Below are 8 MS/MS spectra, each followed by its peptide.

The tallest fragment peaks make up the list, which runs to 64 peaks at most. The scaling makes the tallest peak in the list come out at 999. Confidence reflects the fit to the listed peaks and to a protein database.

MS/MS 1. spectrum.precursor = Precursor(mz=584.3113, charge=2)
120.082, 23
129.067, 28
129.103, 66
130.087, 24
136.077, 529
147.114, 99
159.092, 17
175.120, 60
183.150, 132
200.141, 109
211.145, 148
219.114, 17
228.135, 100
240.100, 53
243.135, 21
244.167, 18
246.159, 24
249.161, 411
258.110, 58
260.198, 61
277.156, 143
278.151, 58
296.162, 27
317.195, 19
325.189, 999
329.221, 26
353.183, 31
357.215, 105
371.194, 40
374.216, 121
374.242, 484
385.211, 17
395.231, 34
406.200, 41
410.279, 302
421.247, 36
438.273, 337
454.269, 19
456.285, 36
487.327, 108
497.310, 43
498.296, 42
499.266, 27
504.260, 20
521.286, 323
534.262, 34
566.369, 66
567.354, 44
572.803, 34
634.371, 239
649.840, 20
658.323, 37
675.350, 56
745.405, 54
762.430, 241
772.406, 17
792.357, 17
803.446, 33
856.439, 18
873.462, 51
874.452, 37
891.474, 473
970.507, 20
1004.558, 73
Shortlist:
1. YLEQIFGAAR [confident]
Elemental formula: C54H82N14O15
Monoisotopic mass: 1166.6084 Da
Error: -0.3 ppm
Protein's organism: Trichoplusia ni
Neutral mass: 1166.608 Da
Peak annotations:
120.082, 23 "imm(F)"
129.067, 28 "internal-GA"
129.103, 66 "unknown"
130.087, 24 "unknown"
136.077, 529 "imm(Y)"
147.114, 99 "unknown"
159.092, 17 "unknown"
175.120, 60 "y_1"
183.150, 132 "unknown"
200.141, 109 "unknown"
211.145, 148 "unknown"
219.114, 17 "unknown"
228.135, 100 "unknown"
240.100, 53 "internal-EQ-18"
243.135, 21 "internal-LE"
244.167, 18 "unknown"
246.159, 24 "y_2"
249.161, 411 "a_2"
258.110, 58 "internal-EQ"
260.198, 61 "unknown"
277.156, 143 "b_2"
278.151, 58 "unknown"
296.162, 27 "unknown"
317.195, 19 "y_3"
325.189, 999 "unknown"
329.221, 26 "unknown"
353.183, 31 "internal-LEQ-18"
357.215, 105 "unknown"
371.194, 40 "internal-LEQ"
374.216, 121 "y_4"
374.242, 484 "unknown"
385.211, 17 "unknown"
395.231, 34 "unknown"
406.200, 41 "b_3"
410.279, 302 "unknown"
421.247, 36 "unknown"
438.273, 337 "unknown"
454.269, 19 "unknown"
456.285, 36 "unknown"
487.327, 108 "unknown"
497.310, 43 "unknown"
498.296, 42 "unknown"
499.266, 27 "unknown"
504.260, 20 "y_5-17"
521.286, 323 "y_5"
534.262, 34 "b_4"
566.369, 66 "unknown"
567.354, 44 "unknown"
572.803, 34 "unknown"
634.371, 239 "y_6"
649.840, 20 "unknown"
658.323, 37 "unknown"
675.350, 56 "unknown"
745.405, 54 "y_7-17"
762.430, 241 "y_7"
772.406, 17 "unknown"
792.357, 17 "unknown"
803.446, 33 "unknown"
856.439, 18 "unknown"
873.462, 51 "y_8-18"
874.452, 37 "y_8-17"
891.474, 473 "y_8"
970.507, 20 "unknown"
1004.558, 73 "y_9"

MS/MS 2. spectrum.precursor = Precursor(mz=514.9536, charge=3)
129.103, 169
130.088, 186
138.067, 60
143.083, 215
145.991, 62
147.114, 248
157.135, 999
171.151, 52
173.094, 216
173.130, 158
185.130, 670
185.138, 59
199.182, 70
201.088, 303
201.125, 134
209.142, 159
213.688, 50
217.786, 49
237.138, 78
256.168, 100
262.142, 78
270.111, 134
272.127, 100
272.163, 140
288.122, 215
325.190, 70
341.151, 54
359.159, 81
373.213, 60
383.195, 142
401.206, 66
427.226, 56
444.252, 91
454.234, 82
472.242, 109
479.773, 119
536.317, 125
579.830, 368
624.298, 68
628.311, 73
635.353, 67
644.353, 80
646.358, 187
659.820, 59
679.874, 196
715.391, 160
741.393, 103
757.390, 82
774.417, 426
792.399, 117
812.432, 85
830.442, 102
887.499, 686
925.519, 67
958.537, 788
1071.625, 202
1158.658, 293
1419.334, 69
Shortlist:
1. LAAESLALQERVDK [confident]
Elemental formula: C66H115N19O23
Monoisotopic mass: 1541.8413 Da
Error: -1.5 ppm
Protein's organism: Trichoplusia ni
Neutral mass: 1541.839 Da
Peak annotations:
129.103, 169 "y_1-18"
130.088, 186 "y_1-17"
138.067, 60 "unknown"
143.083, 215 "internal-AA"
145.991, 62 "unknown"
147.114, 248 "y_1"
157.135, 999 "a_2"
171.151, 52 "unknown"
173.094, 216 "internal-AE-28"
173.130, 158 "internal-SL-28"
185.130, 670 "b_2"
185.138, 59 "unknown"
199.182, 70 "unknown"
201.088, 303 "internal-AE"
201.125, 134 "internal-SL"
209.142, 159 "unknown"
213.688, 50 "unknown"
217.786, 49 "unknown"
237.138, 78 "unknown"
256.168, 100 "b_3"
262.142, 78 "y_2"
270.111, 134 "internal-AES-18"
272.127, 100 "internal-AAE"
272.163, 140 "internal-SLA"
288.122, 215 "internal-AES"
325.190, 70 "unknown"
341.151, 54 "unknown"
359.159, 81 "internal-AAES"
373.213, 60 "unknown"
383.195, 142 "unknown"
401.206, 66 "internal-AESL"
427.226, 56 "unknown"
444.252, 91 "y_7(2+)"
454.234, 82 "b_5-18"
472.242, 109 "b_5"
479.773, 119 "y_8(2+)"
536.317, 125 "y_9(2+)"
579.830, 368 "y_10(2+)"
624.298, 68 "unknown"
628.311, 73 "unknown"
635.353, 67 "y_11-18(2+)"
644.353, 80 "y_11(2+)"
646.358, 187 "y_5"
659.820, 59 "unknown"
679.874, 196 "y_12(2+)"
715.391, 160 "y_13(2+)"
741.393, 103 "unknown"
757.390, 82 "y_6-17"
774.417, 426 "y_6"
792.399, 117 "unknown"
812.432, 85 "unknown"
830.442, 102 "unknown"
887.499, 686 "y_7"
925.519, 67 "unknown"
958.537, 788 "y_8"
1071.625, 202 "y_9"
1158.658, 293 "y_10"
1419.334, 69 "unknown"

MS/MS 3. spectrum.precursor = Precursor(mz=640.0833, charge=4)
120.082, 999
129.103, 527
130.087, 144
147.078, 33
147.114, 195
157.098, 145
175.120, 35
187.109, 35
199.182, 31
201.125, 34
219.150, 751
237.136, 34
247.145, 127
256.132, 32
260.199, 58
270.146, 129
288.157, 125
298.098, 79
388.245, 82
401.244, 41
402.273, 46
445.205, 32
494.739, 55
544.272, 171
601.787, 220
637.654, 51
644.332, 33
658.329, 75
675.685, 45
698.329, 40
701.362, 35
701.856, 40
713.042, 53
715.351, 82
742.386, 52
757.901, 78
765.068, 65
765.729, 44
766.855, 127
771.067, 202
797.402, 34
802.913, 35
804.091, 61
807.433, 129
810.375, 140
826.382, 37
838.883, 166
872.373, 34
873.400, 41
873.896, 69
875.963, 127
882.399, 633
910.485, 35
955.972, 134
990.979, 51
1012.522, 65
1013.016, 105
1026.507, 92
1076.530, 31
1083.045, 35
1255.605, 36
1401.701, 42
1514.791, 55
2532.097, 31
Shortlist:
1. FVSSLLC[+57.0215]HVLNENEEIRDAALK [confident]
Elemental formula: C111H181N31O36S
Monoisotopic mass: 2556.3006 Da
Error: +1.4 ppm
Neutral mass: 2556.304 Da
Peak annotations:
120.082, 999 "imm(F)"
129.103, 527 "y_1-18"
130.087, 144 "y_1-17"
147.078, 33 "unknown"
147.114, 195 "y_1"
157.098, 145 "unknown"
175.120, 35 "unknown"
187.109, 35 "internal-VS"
199.182, 31 "unknown"
201.125, 34 "internal-SL"
219.150, 751 "a_2"
237.136, 34 "internal-HV"
247.145, 127 "b_2"
256.132, 32 "unknown"
260.199, 58 "y_2"
270.146, 129 "internal-SSL-18"
288.157, 125 "internal-SSL"
298.098, 79 "internal-C[+57.0215]H"
388.245, 82 "unknown"
401.244, 41 "internal-SSLL"
402.273, 46 "y_4"
445.205, 32 "unknown"
494.739, 55 "unknown"
544.272, 171 "unknown"
601.787, 220 "unknown"
637.654, 51 "y_16(3+)"
644.332, 33 "y_11(2+)"
658.329, 75 "unknown"
675.685, 45 "unknown"
698.329, 40 "unknown"
701.362, 35 "y_12(2+)"
701.856, 40 "unknown"
713.042, 53 "y_18(3+)"
715.351, 82 "unknown"
742.386, 52 "unknown"
757.901, 78 "y_13(2+)"
765.068, 65 "unknown"
765.729, 44 "unknown"
766.855, 127 "unknown"
771.067, 202 "y_20(3+)"
797.402, 34 "unknown"
802.913, 35 "unknown"
804.091, 61 "y_21(3+)"
807.433, 129 "y_14(2+)"
810.375, 140 "unknown"
826.382, 37 "unknown"
838.883, 166 "unknown"
872.373, 34 "unknown"
873.400, 41 "unknown"
873.896, 69 "unknown"
875.963, 127 "y_15(2+)"
882.399, 633 "unknown"
910.485, 35 "unknown"
955.972, 134 "y_16(2+)"
990.979, 51 "unknown"
1012.522, 65 "y_17(2+)"
1013.016, 105 "y_17(2+) 13C"
1026.507, 92 "unknown"
1076.530, 31 "unknown"
1083.045, 35 "unknown"
1255.605, 36 "unknown"
1401.701, 42 "y_12"
1514.791, 55 "y_13"
2532.097, 31 "unknown"

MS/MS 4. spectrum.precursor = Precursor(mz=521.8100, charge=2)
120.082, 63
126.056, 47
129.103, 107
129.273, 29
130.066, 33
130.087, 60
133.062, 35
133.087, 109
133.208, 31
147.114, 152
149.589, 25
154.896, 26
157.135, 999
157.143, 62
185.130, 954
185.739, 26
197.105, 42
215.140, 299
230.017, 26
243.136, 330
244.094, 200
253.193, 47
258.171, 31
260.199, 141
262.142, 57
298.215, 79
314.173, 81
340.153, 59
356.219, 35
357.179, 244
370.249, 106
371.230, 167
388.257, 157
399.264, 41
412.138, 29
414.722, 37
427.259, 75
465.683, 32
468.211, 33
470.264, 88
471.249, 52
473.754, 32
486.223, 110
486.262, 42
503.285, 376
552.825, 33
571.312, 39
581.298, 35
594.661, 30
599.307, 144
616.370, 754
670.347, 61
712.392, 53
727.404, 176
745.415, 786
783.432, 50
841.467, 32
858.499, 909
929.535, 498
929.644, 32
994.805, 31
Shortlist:
1. LALEIDQLK [confident]
Elemental formula: C47H83N11O15
Monoisotopic mass: 1041.6070 Da
Error: -1.5 ppm
Protein's organism: Trichoplusia ni
Neutral mass: 1041.605 Da
Peak annotations:
120.082, 63 "unknown"
126.056, 47 "unknown"
129.103, 107 "y_1-18"
129.273, 29 "unknown"
130.066, 33 "unknown"
130.087, 60 "y_1-17"
133.062, 35 "unknown"
133.087, 109 "unknown"
133.208, 31 "unknown"
147.114, 152 "y_1"
149.589, 25 "unknown"
154.896, 26 "unknown"
157.135, 999 "a_2"
157.143, 62 "unknown"
185.130, 954 "b_2"
185.739, 26 "unknown"
197.105, 42 "unknown"
215.140, 299 "internal-LE-28"
230.017, 26 "unknown"
243.136, 330 "internal-LE"
244.094, 200 "internal-DQ"
253.193, 47 "unknown"
258.171, 31 "unknown"
260.199, 141 "y_2"
262.142, 57 "unknown"
298.215, 79 "b_3"
314.173, 81 "internal-ALE"
340.153, 59 "unknown"
356.219, 35 "internal-LEI"
357.179, 244 "internal-IDQ"
370.249, 106 "y_3-18"
371.230, 167 "y_3-17"
388.257, 157 "y_3"
399.264, 41 "a_4"
412.138, 29 "unknown"
414.722, 37 "unknown"
427.259, 75 "b_4"
465.683, 32 "unknown"
468.211, 33 "unknown"
470.264, 88 "internal-IDQL"
471.249, 52 "internal-LEID"
473.754, 32 "unknown"
486.223, 110 "internal-EIDQ"
486.262, 42 "y_4-17"
503.285, 376 "y_4"
552.825, 33 "unknown"
571.312, 39 "unknown"
581.298, 35 "unknown"
594.661, 30 "unknown"
599.307, 144 "unknown"
616.370, 754 "y_5"
670.347, 61 "unknown"
712.392, 53 "unknown"
727.404, 176 "y_6-18"
745.415, 786 "y_6"
783.432, 50 "b_7"
841.467, 32 "y_7-17"
858.499, 909 "y_7"
929.535, 498 "y_8"
929.644, 32 "unknown"
994.805, 31 "unknown"

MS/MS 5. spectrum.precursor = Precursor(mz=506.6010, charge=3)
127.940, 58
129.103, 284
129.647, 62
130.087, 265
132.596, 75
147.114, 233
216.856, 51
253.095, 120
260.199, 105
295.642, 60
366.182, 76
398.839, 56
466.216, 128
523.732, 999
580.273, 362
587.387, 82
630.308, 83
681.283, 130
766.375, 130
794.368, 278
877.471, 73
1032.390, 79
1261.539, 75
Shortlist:
1. NRYC[+57.0215]SLHDIVIK [confident]
Elemental formula: C66H108N20O19S
Monoisotopic mass: 1516.7820 Da
Error: -0.6 ppm
Protein's organism: Trichoplusia ni
Neutral mass: 1516.781 Da
Peak annotations:
127.940, 58 "unknown"
129.103, 284 "y_1-18"
129.647, 62 "unknown"
130.087, 265 "y_1-17"
132.596, 75 "unknown"
147.114, 233 "y_1"
216.856, 51 "unknown"
253.095, 120 "internal-HD"
260.199, 105 "y_2"
295.642, 60 "unknown"
366.182, 76 "internal-LHD"
398.839, 56 "unknown"
466.216, 128 "b_7(2+)"
523.732, 999 "b_8(2+)"
580.273, 362 "b_9(2+)"
587.387, 82 "y_5"
630.308, 83 "unknown"
681.283, 130 "b_5"
766.375, 130 "a_6"
794.368, 278 "b_6"
877.471, 73 "unknown"
1032.390, 79 "unknown"
1261.539, 75 "unknown"

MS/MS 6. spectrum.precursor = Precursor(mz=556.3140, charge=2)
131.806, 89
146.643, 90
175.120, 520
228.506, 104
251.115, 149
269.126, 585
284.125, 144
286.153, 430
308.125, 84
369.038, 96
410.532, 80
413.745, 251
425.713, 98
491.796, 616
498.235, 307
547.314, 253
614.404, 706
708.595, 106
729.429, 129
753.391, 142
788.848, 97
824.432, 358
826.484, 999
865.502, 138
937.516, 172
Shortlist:
1. ERPDAIAALR [confident]
Elemental formula: C47H82N16O15
Monoisotopic mass: 1110.6146 Da
Error: -1.0 ppm
Neutral mass: 1110.613 Da
Peak annotations:
131.806, 89 "unknown"
146.643, 90 "unknown"
175.120, 520 "y_1"
228.506, 104 "unknown"
251.115, 149 "unknown"
269.126, 585 "b_2-17"
284.125, 144 "internal-PDA"
286.153, 430 "b_2"
308.125, 84 "unknown"
369.038, 96 "unknown"
410.532, 80 "unknown"
413.745, 251 "y_8(2+)"
425.713, 98 "unknown"
491.796, 616 "y_9(2+)"
498.235, 307 "b_4"
547.314, 253 "precursor-18(2+)"
614.404, 706 "y_6"
708.595, 106 "unknown"
729.429, 129 "y_7"
753.391, 142 "b_7"
788.848, 97 "unknown"
824.432, 358 "b_8"
826.484, 999 "y_8"
865.502, 138 "unknown"
937.516, 172 "b_9"

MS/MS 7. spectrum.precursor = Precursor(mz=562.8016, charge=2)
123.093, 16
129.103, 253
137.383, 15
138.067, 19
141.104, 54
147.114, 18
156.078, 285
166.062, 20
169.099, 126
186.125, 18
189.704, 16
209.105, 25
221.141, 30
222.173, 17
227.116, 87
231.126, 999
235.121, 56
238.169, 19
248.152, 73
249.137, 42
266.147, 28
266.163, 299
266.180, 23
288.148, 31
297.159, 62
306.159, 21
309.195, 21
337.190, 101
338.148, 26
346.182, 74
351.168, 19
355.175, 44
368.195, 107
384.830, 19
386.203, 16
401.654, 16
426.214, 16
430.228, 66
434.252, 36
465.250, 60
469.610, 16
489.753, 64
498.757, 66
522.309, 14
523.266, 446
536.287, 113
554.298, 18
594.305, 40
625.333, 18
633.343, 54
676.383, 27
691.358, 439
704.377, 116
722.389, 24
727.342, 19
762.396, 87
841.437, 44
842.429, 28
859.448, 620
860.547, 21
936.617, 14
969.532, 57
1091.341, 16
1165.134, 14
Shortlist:
1. KHPAPAPAQAH [confident]
Elemental formula: C50H77N17O13
Monoisotopic mass: 1123.5887 Da
Error: -0.0 ppm
Protein's organism: Trichoplusia ni
Neutral mass: 1123.589 Da
Peak annotations:
123.093, 16 "unknown"
129.103, 253 "unknown"
137.383, 15 "unknown"
138.067, 19 "y_1-18"
141.104, 54 "internal-PA-28"
147.114, 18 "unknown"
156.078, 285 "y_1"
166.062, 20 "unknown"
169.099, 126 "internal-PA"
186.125, 18 "unknown"
189.704, 16 "unknown"
209.105, 25 "y_2-18"
221.141, 30 "unknown"
222.173, 17 "unknown"
227.116, 87 "y_2"
231.126, 999 "unknown"
235.121, 56 "internal-HP"
238.169, 19 "a_2"
248.152, 73 "b_2-18"
249.137, 42 "b_2-17"
266.147, 28 "unknown"
266.163, 299 "b_2"
266.180, 23 "unknown"
288.148, 31 "unknown"
297.159, 62 "internal-PAQ"
306.159, 21 "internal-HPA"
309.195, 21 "unknown"
337.190, 101 "internal-PAPA"
338.148, 26 "y_3-17"
346.182, 74 "y_7(2+)"
351.168, 19 "unknown"
355.175, 44 "y_3"
368.195, 107 "internal-APAQ"
384.830, 19 "unknown"
386.203, 16 "unknown"
401.654, 16 "unknown"
426.214, 16 "y_4"
430.228, 66 "y_9(2+)"
434.252, 36 "b_4"
465.250, 60 "internal-PAPAQ"
469.610, 16 "unknown"
489.753, 64 "unknown"
498.757, 66 "y_10(2+)"
522.309, 14 "unknown"
523.266, 446 "y_5"
536.287, 113 "internal-PAPAQA"
554.298, 18 "precursor-17(2+)"
594.305, 40 "y_6"
625.333, 18 "unknown"
633.343, 54 "unknown"
676.383, 27 "unknown"
691.358, 439 "y_7"
704.377, 116 "unknown"
722.389, 24 "unknown"
727.342, 19 "unknown"
762.396, 87 "y_8"
841.437, 44 "unknown"
842.429, 28 "y_9-17"
859.448, 620 "y_9"
860.547, 21 "unknown"
936.617, 14 "unknown"
969.532, 57 "b_10"
1091.341, 16 "unknown"
1165.134, 14 "unknown"

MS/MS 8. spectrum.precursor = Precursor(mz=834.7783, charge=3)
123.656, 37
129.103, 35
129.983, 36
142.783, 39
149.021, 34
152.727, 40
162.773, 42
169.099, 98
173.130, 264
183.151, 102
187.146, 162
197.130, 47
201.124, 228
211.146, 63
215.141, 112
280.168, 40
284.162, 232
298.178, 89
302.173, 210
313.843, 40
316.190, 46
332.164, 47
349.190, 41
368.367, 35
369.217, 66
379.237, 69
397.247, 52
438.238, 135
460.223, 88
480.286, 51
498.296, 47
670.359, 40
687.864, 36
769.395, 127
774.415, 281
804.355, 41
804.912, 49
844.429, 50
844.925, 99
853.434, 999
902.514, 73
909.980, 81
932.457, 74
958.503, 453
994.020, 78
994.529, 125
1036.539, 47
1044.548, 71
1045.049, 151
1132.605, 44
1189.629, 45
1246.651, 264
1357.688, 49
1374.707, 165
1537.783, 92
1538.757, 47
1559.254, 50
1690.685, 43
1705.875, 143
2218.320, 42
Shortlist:
1. SITLTAPLPAYQGGTEKPSTSNLR [confident]
Elemental formula: C109H180N30O37
Monoisotopic mass: 2501.3126 Da
Error: +0.2 ppm
Protein's organism: Trichoplusia ni
Neutral mass: 2501.313 Da
Peak annotations:
123.656, 37 "unknown"
129.103, 35 "unknown"
129.983, 36 "unknown"
142.783, 39 "unknown"
149.021, 34 "unknown"
152.727, 40 "unknown"
162.773, 42 "unknown"
169.099, 98 "internal-AP"
173.130, 264 "a_2"
183.151, 102 "internal-PL-28"
187.146, 162 "internal-IT-28"
197.130, 47 "internal-IT-18"
201.124, 228 "b_2"
211.146, 63 "internal-PL"
215.141, 112 "internal-IT"
280.168, 40 "unknown"
284.162, 232 "b_3-18"
298.178, 89 "internal-TLT-18"
302.173, 210 "b_3"
313.843, 40 "unknown"
316.190, 46 "internal-TLT"
332.164, 47 "internal-PAY"
349.190, 41 "unknown"
368.367, 35 "unknown"
369.217, 66 "unknown"
379.237, 69 "internal-APLP"
397.247, 52 "b_4-18"
438.238, 135 "unknown"
460.223, 88 "internal-PAYQ"
480.286, 51 "unknown"
498.296, 47 "b_5-18"
670.359, 40 "internal-PLPAYQ"
687.864, 36 "y_13(2+)"
769.395, 127 "y_14(2+)"
774.415, 281 "y_7"
804.355, 41 "unknown"
804.912, 49 "y_15(2+)"
844.429, 50 "y_16-18(2+)"
844.925, 99 "y_16-17(2+)"
853.434, 999 "y_16(2+)"
902.514, 73 "y_8"
909.980, 81 "y_17(2+)"
932.457, 74 "unknown"
958.503, 453 "y_18(2+)"
994.020, 78 "y_19(2+)"
994.529, 125 "y_19(2+) 13C"
1036.539, 47 "unknown"
1044.548, 71 "y_20(2+)"
1045.049, 151 "y_20(2+) 13C"
1132.605, 44 "y_10"
1189.629, 45 "y_11"
1246.651, 264 "y_12"
1357.688, 49 "y_13-17"
1374.707, 165 "y_13"
1537.783, 92 "y_14"
1538.757, 47 "unknown"
1559.254, 50 "unknown"
1690.685, 43 "unknown"
1705.875, 143 "y_16"
2218.320, 42 "unknown"

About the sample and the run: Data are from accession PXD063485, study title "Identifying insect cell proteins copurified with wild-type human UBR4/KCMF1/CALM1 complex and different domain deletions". This sample is of Trichoplusia ni origin. Recorded for this sample: strain: High Five cells; material: purified recombinant human UBR4/KCMF1/CALM1 complex with copurified insect proteins; extract: HisTrap affinity and size-exclusion purification. For digestion, trypsin was used. Instrument: Orbitrap Exploris 480, HCD.